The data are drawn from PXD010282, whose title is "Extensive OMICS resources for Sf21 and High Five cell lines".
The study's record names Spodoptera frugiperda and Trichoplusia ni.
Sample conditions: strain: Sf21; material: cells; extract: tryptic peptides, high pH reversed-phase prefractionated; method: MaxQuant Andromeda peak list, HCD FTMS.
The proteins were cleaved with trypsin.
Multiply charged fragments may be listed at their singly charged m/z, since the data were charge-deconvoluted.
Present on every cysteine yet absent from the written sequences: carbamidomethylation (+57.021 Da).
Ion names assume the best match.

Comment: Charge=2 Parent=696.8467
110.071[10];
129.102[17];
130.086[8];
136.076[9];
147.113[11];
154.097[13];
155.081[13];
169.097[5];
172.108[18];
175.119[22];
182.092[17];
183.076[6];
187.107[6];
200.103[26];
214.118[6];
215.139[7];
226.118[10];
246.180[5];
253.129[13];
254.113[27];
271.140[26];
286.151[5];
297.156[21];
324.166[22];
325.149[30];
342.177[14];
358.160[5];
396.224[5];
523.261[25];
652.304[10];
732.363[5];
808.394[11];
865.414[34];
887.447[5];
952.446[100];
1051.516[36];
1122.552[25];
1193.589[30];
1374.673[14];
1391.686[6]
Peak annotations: 175.119 = y_1 +R; 523.261 = y_4 +GYQ; 652.304 = y_5 +E; 808.394 = y_7 +GV; 865.414 = y_8 +G; 952.446 = y_9 +S; 1051.516 = y_10 +V; 1122.552 = y_11 +A; 1193.589 = y_12 +A; 200.103 = b_2 +QA; 271.140 = b_3 +A; 342.177 = b_4 +A; 286.151 = y_2-NH3; 182.092 = b_2-H2O; 183.076 = b_2-NH3; 253.129 = b_3-H2O; 254.113 = b_3-NH3; 324.166 = b_4-H2O; 325.149 = b_4-NH3; 172.108 = a_2; 169.097 = int. VS-H2O; 187.107 = int. VS; 214.118 = int. AAA; 136.076 = Imm-Y
Candidates, best first: {"QAAAVSGGVEGYQR": "99%"}
Elemental formula: C58H93N19O21
Calculated monoisotopic mass: 1391.6793 Da
Bonds covered: 9 of 13
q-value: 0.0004
Order taken from the database: Q1-A2, G8-V9, G11-Q13